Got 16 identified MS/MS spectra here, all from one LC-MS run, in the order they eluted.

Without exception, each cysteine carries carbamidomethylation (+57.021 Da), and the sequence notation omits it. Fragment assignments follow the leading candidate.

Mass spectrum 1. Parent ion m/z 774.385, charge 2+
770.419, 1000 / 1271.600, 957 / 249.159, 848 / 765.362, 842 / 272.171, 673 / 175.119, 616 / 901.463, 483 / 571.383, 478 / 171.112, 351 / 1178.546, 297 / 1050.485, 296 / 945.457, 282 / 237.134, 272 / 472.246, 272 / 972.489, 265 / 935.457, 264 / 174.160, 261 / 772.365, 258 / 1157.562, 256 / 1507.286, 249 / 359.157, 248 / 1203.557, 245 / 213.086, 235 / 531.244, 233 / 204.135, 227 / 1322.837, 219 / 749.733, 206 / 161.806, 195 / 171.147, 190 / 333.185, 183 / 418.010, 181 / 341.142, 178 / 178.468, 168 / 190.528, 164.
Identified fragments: 175.119 y1+ +R, 770.419 y7+, 901.463 y8+ +M, 972.489 y9+ +A, 1157.562 y12+ +GGA, 1271.600 y14+ +GG, 249.159 a2+
Rank 1: YIGGGGAAMPQAVAER (highly likely)
Monoisotopic mass: 1546.7562 Da

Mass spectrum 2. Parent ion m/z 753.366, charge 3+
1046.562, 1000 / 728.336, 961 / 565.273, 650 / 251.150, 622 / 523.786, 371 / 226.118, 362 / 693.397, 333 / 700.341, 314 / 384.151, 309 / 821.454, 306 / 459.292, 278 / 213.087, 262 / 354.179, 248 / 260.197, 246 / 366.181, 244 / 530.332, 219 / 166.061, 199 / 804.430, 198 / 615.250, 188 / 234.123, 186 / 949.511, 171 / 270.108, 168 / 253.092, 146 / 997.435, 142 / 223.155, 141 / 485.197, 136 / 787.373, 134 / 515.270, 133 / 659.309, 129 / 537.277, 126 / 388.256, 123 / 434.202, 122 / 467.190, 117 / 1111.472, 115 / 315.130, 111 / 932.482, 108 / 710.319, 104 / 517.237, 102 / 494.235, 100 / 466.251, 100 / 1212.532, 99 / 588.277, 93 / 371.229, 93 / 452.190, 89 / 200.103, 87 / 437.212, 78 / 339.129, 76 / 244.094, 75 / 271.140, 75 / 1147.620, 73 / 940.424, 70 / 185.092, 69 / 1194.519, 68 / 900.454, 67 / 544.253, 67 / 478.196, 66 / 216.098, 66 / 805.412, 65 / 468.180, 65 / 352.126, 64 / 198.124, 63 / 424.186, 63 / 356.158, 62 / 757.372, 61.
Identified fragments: 260.197 y2+ +IK, 388.256 y3+ +Q, 459.292 y4+ +A, 530.332 y5+ +A, 693.397 y6+ +Y, 821.454 y7+ +Q, 949.511 y8+ +Q, 1046.562 y9+ +P, 523.786 y9++, 1147.620 y10+ +T, 251.150 b2+ +LH, 366.181 b3+ +D, 437.212 b4+ +A, 494.235 b5+ +G, 565.273 b6+ +A, 728.336 b7+ +Y, 940.424 b9+ +PD, 997.435 b10+ +G, 1111.472 b11+ +N, 1212.532 b12+ +T, 371.229 y3-NH3+, 804.430 y7-NH3+, 932.482 y8-NH3+, 515.270 y9-NH3++, 757.372 y14-NH3++, 710.319 b7-H2O+, 1194.519 b12-H2O+, 223.155 a2+, 537.277 a6+, 700.341 a7+, 185.092 int(PD-CO), 198.124 int(PQ-CO), 200.103 int(AQ), 213.087 int(PD), 216.098 int(NT), 226.118 int(PQ), 244.094 int(DAG), 253.092 int(HD), 270.108 int(PDG), 271.140 int(AAQ), 315.130 int(DAGA), 354.179 int(PQQ), 384.151 int(PDGN), 434.202 int(QYAA), 485.197 int(PDGNT), 517.237 int(PQQY), 588.277 int(PQQYA)
Rank 1: LHDAGAYPDGNTPQQYAAQIK (almost certain)
Monoisotopic mass: 2257.0764 Da

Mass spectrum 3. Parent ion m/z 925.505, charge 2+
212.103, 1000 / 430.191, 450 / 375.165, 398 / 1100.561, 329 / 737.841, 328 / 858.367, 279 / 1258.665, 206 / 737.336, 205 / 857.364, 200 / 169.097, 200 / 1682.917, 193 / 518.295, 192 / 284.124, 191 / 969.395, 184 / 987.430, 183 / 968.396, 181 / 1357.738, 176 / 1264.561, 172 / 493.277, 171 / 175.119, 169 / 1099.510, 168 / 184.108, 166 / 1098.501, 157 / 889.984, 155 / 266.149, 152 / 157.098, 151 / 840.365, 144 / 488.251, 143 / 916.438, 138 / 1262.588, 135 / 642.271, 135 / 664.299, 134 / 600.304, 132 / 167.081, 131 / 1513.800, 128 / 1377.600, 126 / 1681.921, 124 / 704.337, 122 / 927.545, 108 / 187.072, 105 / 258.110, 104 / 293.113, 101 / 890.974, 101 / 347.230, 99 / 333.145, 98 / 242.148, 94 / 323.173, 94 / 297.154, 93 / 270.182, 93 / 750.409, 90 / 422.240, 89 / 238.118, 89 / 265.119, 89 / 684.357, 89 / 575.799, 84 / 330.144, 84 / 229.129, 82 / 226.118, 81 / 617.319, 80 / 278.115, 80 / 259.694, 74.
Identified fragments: 347.230 y3+ +SIK, 1258.665 y13+, 1357.738 y14+ +V, 1513.800 y16+ +GV, 1681.921 y18+ +PA, 889.984 y19++ +P, 169.097 b2+ +AP, 266.149 b3+ +P, 493.277 b6+ +AGV, 750.409 b9+ +VSA, 1682.917 y18+ isotope
Rank 1: APPAGVVSAPAQSAEAVSIK (highly likely)
Monoisotopic mass: 1848.9945 Da

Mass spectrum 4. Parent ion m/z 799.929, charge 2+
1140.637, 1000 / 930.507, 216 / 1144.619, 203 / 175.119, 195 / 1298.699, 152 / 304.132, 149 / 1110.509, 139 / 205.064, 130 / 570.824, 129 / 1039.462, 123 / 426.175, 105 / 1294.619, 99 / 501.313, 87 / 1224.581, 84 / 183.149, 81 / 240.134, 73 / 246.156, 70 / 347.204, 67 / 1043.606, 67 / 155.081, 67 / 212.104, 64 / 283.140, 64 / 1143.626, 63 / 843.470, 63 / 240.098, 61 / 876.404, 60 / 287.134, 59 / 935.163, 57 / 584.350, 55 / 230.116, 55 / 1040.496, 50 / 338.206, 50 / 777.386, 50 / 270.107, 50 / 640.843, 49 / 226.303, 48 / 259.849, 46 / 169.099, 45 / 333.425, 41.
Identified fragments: 175.119 y1+ +R, 246.156 y2+ +A, 501.313 y5+ +LAA, 843.470 y8+ +NEV, 930.507 y9+ +S, 1140.637 y11+ +PL, 570.824 y11++, 1298.699 y13+ +GT, 640.843 y13-H2O++, 155.081 b2-H2O+, 283.140 b3-H2O+, 212.104 int(TQ-H2O), 230.116 int(TQ), 287.134 int(TQG)
Rank 1: ATQGTPLSNEVLAAAR (highly likely)
Monoisotopic mass: 1597.8424 Da

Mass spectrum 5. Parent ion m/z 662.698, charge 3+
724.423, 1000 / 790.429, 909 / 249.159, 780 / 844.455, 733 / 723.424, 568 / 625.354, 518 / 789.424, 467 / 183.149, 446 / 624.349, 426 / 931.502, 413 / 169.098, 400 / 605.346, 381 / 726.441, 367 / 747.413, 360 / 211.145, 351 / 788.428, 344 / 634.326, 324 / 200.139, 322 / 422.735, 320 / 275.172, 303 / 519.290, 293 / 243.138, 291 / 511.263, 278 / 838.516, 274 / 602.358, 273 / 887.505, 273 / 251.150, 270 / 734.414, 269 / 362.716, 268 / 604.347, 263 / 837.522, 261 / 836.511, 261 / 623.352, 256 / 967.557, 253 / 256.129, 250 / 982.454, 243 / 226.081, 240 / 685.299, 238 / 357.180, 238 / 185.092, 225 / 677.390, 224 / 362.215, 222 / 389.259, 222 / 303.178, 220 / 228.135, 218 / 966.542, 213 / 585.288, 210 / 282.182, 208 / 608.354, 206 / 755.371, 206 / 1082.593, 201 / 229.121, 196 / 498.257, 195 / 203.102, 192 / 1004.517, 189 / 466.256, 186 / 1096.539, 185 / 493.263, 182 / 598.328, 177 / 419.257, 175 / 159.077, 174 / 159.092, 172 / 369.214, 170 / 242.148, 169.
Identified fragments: 634.326 y6+, 747.413 y7+ +L, 844.455 y8+ +P, 422.735 y8++, 931.502 y9+ +S, 466.256 y9++, 519.290 b4+, 887.505 b8+, 734.414 b14++, 493.263 y10-NH3++, 585.288 y12-NH3++, 251.150 b4-H2O++, 598.328 b5-H2O+, 966.542 b9-H2O+, 789.424 b16-H2O++, 249.159 a2+, 256.129 int(ASP), 282.182 int(PLA), 357.180 int(LDGA), 369.214 int(PLAS)
Rank 1: YINKPLASPASPLDGALMK (highly likely)
Monoisotopic mass: 1985.0656 Da

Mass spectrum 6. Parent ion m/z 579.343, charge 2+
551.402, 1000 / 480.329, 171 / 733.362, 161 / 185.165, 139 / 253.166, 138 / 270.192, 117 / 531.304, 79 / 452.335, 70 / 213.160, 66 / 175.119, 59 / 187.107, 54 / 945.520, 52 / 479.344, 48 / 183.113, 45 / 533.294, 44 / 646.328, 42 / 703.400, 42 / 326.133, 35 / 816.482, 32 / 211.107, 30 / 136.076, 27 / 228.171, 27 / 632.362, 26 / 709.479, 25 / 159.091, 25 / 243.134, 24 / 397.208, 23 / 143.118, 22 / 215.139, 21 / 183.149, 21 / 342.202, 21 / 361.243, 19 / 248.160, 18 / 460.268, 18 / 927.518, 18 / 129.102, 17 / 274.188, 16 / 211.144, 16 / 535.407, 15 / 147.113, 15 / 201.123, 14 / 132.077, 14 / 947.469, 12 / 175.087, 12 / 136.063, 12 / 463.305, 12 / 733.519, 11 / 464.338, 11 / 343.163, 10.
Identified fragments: 147.113 y1+ +K, 248.160 y2+ +T, 361.243 y3+ +L, 533.294 y5+ +GD, 632.362 y6+ +V, 703.400 y7+ +A, 816.482 y8+ +L, 945.520 y9+ +E, 213.160 b2+ +VI, 342.202 b3+ +E, 129.102 y1-H2O+, 927.518 y9-H2O+, 185.165 a2+
Rank 1: VIELAVGDLTK (almost certain)
Monoisotopic mass: 1156.6703 Da

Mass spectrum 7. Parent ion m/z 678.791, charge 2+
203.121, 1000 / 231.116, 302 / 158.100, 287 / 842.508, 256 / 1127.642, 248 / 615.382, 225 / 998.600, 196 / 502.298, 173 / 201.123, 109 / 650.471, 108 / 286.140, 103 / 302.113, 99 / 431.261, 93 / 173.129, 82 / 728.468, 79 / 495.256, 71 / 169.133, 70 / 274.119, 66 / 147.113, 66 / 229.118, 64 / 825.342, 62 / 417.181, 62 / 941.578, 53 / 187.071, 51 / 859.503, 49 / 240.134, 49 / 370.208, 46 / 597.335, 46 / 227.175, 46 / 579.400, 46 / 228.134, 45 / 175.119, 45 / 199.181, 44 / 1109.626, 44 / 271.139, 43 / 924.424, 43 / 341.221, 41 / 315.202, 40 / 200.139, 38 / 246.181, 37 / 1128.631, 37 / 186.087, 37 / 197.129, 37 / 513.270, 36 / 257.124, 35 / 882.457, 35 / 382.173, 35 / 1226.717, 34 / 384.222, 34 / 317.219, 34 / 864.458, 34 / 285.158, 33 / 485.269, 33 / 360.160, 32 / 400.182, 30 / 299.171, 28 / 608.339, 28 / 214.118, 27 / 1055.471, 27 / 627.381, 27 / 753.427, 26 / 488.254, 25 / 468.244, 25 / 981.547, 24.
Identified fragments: 175.119 y1+ +R, 924.424 y8+, 1055.471 y9+ +M, 302.113 b2+ +DW, 274.119 a2+
Rank 1: DWMVTTAMMDR (highly likely)
Monoisotopic mass: 1355.5672 Da

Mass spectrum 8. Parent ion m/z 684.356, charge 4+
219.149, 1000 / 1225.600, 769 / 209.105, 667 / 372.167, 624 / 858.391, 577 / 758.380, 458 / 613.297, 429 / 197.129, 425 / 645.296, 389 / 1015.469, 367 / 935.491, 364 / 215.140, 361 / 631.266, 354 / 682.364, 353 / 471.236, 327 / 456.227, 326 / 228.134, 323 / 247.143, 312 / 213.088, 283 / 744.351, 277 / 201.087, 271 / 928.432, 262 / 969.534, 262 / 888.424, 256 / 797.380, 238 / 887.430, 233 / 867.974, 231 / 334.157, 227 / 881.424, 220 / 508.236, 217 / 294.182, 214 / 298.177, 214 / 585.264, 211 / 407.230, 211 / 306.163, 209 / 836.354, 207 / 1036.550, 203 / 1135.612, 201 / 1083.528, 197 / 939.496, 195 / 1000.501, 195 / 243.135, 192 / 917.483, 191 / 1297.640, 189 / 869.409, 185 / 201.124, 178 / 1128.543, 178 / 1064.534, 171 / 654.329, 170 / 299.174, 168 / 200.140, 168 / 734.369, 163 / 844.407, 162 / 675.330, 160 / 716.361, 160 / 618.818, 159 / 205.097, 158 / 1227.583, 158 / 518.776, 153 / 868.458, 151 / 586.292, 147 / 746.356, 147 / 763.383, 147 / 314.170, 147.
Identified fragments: 682.364 y6+, 797.380 y7+ +D, 928.432 y8+ +M, 1015.469 y9+ +S, 508.236 y9++, 1128.543 y10+ +L, 1225.600 y11+ +P, 613.297 y11++, 247.143 b2+ +FV, 654.329 b13-H2O++, 219.149 a2+, 298.177 int(PVT)
Rank 1: FVQPVTLSGSHATLAPLSMDHAEGLR (highly likely)
Monoisotopic mass: 2733.3908 Da

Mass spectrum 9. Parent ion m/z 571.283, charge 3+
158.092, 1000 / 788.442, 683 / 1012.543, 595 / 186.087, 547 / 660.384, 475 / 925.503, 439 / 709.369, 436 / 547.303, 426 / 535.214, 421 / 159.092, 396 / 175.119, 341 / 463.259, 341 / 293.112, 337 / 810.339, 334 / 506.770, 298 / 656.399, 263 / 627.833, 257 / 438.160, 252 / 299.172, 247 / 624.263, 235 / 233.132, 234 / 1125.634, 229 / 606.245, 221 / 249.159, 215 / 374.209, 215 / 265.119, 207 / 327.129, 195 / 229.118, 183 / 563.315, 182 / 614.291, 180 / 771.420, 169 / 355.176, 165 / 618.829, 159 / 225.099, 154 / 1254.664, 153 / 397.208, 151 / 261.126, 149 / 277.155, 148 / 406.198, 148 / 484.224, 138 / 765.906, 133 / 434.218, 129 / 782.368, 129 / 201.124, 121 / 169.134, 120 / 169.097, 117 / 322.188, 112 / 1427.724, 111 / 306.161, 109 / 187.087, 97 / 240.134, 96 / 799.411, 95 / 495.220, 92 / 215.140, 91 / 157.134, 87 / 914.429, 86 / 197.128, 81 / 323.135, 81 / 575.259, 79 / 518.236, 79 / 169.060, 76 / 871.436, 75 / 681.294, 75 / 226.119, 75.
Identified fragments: 175.119 y1+ +R, 322.188 y2+ +F, 226.119 y3++ +E, 614.291 y4+ +Y, 293.112 b2+ +EY, 158.092 y1-NH3+, 709.369 y5-H2O+, 484.224 b8-H2O++, 265.119 a2+
Rank 1: EYHLEAELLYEFR (highly likely)
Monoisotopic mass: 1710.8253 Da

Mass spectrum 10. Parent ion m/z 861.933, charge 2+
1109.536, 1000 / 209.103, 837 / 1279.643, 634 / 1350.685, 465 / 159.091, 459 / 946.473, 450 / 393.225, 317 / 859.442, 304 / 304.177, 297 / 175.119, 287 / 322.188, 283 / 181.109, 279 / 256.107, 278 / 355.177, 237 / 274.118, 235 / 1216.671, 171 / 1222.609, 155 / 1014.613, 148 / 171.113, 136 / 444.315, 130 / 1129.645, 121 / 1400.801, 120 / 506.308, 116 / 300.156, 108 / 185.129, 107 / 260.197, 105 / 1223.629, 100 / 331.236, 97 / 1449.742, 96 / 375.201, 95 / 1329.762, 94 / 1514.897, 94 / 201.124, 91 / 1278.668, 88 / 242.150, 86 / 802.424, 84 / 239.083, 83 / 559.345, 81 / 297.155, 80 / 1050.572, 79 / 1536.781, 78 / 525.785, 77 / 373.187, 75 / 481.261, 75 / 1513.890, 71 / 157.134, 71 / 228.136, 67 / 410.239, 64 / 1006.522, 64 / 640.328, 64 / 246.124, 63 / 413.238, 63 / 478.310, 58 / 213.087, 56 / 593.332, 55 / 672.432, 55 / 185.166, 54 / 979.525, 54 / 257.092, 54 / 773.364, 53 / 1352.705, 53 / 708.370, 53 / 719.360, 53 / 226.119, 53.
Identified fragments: 175.119 y1+ +R, 375.201 y3+ +AE, 802.424 y7+, 859.442 y8+ +G, 946.473 y9+ +S, 1109.536 y10+ +Y, 1279.643 y12+ +GI, 640.328 y12++, 1350.685 y13+ +A, 1449.742 y14+ +V, 1536.781 y15+ +S, 274.118 b2+ +WS, 373.187 b3+ +V, 256.107 b2-H2O+, 355.177 b3-H2O+, 246.124 a2+, 157.134 int(IA-CO), 171.113 int(VA), 185.129 int(IA), 228.136 int(VAG), 242.150 int(AGI), 159.091 immonium W
Rank 1: WSVAGIYSGGAWIAER (almost certain)
Monoisotopic mass: 1721.8526 Da

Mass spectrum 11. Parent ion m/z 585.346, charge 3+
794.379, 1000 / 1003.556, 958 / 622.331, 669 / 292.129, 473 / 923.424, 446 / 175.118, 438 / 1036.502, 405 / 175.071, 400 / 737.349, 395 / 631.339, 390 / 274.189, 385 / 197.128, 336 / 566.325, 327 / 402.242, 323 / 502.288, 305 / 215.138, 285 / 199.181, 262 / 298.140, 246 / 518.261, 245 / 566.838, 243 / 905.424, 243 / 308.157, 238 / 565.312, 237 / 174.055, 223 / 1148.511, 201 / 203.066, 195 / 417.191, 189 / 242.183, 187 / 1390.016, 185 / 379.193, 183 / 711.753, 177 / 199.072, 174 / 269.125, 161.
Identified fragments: 175.118 y1+ +R, 274.189 y2+ +V, 518.261 y4+ +DE, 631.339 y5+ +L, 1003.556 y8+ +PFK, 502.288 y8++, 566.325 y9++ +K, 308.157 b3-H2O+, 379.193 b4-H2O+, 197.128 a2+
Rank 1: [Gln->pyro-Glu]-QITAIIKPFKLDEVR (highly likely)
Monoisotopic mass: 1753.0138 Da

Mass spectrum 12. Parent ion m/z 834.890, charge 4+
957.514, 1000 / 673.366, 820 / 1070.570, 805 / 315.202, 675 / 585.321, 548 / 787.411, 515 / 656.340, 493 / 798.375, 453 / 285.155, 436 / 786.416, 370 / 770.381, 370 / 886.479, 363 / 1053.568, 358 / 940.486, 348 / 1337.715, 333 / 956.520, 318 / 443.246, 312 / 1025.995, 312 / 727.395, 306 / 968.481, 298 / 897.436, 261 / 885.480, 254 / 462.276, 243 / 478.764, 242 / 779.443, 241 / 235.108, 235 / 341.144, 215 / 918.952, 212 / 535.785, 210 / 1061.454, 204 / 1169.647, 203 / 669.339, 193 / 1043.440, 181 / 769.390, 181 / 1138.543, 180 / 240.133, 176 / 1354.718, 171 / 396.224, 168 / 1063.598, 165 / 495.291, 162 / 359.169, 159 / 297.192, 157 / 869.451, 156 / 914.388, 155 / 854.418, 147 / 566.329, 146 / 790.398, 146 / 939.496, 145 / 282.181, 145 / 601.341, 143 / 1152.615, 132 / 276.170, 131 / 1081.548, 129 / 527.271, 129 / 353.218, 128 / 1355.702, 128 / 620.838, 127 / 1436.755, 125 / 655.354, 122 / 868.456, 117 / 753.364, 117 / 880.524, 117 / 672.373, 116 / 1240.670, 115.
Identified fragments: 669.339 y11++, 854.418 y14++ +ELQ, 918.952 y15++ +E, 968.481 y16++ +V, 1025.995 y17++ +D, 1138.543 y19++ +PQ, 914.388 b9+, 1061.454 b10+ +F, 1043.440 b10-H2O+
Rank 1: TLSHDSADSFPQDVEELQAYFDEVRPGQR (highly likely)
Monoisotopic mass: 3335.5331 Da

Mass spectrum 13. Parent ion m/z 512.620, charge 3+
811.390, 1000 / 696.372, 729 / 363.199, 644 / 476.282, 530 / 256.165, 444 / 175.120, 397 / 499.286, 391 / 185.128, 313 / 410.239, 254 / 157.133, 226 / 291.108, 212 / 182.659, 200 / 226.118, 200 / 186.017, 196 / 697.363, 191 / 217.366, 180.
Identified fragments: 175.120 y1+ +R, 363.199 y3+ +ST, 476.282 y4+ +L, 696.372 y6+ +GY, 811.390 y7+ +D, 499.286 b6+, 226.118 b3-H2O+, 410.239 b5-H2O+, 157.133 int(AL-CO), 185.128 int(AL), 256.165 int(ALA)
Rank 1: ATALAALIDGYLSTR (highly likely)
Monoisotopic mass: 1534.8355 Da

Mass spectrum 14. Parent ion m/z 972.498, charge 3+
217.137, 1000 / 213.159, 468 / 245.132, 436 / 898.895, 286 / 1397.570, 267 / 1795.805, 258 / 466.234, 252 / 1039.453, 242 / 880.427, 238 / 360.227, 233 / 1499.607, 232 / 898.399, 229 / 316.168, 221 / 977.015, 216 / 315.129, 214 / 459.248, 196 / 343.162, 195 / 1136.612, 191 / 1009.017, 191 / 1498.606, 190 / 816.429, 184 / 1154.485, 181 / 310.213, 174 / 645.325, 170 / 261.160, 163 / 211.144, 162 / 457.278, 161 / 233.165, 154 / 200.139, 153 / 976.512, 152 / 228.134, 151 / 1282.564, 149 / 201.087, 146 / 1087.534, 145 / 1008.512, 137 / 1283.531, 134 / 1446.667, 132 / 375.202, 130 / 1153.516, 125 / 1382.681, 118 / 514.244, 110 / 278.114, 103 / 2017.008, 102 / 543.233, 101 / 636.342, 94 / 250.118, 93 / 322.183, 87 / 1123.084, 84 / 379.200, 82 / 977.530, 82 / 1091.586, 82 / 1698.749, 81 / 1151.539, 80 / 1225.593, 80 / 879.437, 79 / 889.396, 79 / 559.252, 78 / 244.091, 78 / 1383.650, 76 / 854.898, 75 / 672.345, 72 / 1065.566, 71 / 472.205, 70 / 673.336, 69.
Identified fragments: 379.200 y3+ +TMK, 466.234 y4+ +S, 636.342 y6+ +AV, 880.427 y8+ +PM[Oxidation], 1151.539 y11+ +GDV, 1446.667 y14+ +TGH, 1008.512 y19++, 245.132 b2+ +MI, 316.168 b3+ +A, 559.252 b5+ +EN, 672.345 b6+ +I, 816.429 y8-CH4SO+, 976.512 y19-CH4SO++, 217.137 a2+, 310.213 int(PIV), 315.129 int(AEN), 343.162 int(NID), 360.227 int(IVF), 457.278 int(PIVF), 472.205 int(ENID), 977.015 y19-CH4SO++ isotope, 1009.017 y19++ isotope
Rank 1: MIAENIDIPIVFITGHGDVPM[Oxidation]AVSTMK (highly likely)
Monoisotopic mass: 2914.4643 Da

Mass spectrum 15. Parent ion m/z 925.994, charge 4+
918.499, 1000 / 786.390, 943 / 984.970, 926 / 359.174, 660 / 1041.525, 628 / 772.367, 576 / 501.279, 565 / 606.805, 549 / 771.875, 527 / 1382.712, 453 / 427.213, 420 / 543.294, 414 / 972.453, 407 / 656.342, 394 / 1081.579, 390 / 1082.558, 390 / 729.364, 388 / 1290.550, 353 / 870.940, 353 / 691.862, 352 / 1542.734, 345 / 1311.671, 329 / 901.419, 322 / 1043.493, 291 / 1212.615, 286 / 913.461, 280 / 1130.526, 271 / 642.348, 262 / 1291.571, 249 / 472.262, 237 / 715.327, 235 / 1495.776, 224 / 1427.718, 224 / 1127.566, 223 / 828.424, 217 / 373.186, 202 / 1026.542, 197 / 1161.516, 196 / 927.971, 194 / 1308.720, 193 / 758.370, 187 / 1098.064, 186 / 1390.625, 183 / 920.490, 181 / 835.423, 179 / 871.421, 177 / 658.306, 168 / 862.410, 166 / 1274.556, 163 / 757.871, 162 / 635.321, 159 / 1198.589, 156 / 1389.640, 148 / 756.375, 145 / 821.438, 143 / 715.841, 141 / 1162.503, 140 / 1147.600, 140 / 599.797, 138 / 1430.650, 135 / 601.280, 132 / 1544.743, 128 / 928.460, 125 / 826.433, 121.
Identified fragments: 821.438 y7+, 918.499 y8+ +P, 1081.579 y9+ +Y, 1308.720 y11+ +NL, 658.306 b12++, 715.327 b13++ +N, 1542.734 b14+ +I, 771.875 b14++, 984.970 b18++, 1041.525 b19++ +L, 1098.064 b20++ +L, 1147.600 b21++ +V, 862.410 b16-NH3++, 373.186 int(PFQ)
Rank 1: DLPEHMAALAEHNIPTIDLLVVNLYPFQQTVAK (highly likely)
Monoisotopic mass: 3699.9335 Da
Probably mixed in: NMITGAAQMDGAILVCSAADGPMPQTR, charge 3, m/z 926.10; its peaks: 359.174 b3+, 501.279 y4+, 786.390 y7+, 901.419 y8+, 972.453 y9+, 1043.493 y10+, 1130.526 y11+, 1290.550 y12+

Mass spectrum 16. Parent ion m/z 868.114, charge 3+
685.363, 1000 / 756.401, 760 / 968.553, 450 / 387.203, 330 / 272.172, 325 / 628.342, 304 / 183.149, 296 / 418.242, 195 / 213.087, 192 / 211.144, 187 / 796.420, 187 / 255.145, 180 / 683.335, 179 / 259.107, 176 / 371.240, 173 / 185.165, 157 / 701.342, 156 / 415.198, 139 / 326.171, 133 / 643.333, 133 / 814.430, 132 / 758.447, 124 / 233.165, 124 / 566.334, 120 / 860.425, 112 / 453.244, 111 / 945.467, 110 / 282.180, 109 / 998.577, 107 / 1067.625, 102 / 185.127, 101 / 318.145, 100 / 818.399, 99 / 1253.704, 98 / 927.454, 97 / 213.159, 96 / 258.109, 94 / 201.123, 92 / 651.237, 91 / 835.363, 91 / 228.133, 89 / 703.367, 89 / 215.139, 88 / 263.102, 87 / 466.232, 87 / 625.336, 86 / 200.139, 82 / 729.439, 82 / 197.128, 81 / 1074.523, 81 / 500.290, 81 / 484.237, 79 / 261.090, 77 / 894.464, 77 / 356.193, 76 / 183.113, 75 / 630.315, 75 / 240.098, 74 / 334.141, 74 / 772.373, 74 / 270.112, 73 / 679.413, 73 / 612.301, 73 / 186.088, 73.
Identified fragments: 272.172 y2+ +PR, 371.240 y3+ +V, 500.290 y4+ +E, 628.342 y6+ +GA, 685.363 y7+ +G, 756.401 y8+ +A, 968.553 y10+ +VL, 1067.625 y11+ +V, 1253.704 y13+ +DA, 630.315 b6+, 701.342 b7+ +A, 814.430 b8+ +L, 945.467 b9+ +M, 1074.523 b10+ +E, 255.145 y2-NH3+, 213.087 b2-H2O+, 326.171 b3-H2O+, 484.237 b5-H2O+, 612.301 b6-H2O+, 683.335 b7-H2O+, 796.420 b8-H2O+, 927.454 b9-H2O+, 183.113 int(IS-H2O), 185.127 int(AL), 185.165 int(VL-CO), 186.088 int(AGG), 197.128 int(VP), 201.123 int(IS), 213.159 int(VL), 215.139 int(TI), 240.098 int(EQ-H2O), 258.109 int(EQ), 261.090 int(ME), 263.102 int(FD), 334.141 int(FDA)
Rank 1: ETISAQALMEQFDAVVLAGGAEVPR (almost certain)
Monoisotopic mass: 2601.3109 Da

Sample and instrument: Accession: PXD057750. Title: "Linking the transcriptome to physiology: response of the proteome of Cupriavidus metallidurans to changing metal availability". The biological source of the sample is Cupriavidus metallidurans CH34. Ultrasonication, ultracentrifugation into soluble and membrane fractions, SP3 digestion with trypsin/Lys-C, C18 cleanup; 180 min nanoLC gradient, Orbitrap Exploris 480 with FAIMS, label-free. The sample: medium: Tris-buffered mineral salt medium with sodium gluconate. For digestion, trypsin was used. How were the spectra acquired? On Orbitrap Exploris 480, using HCD.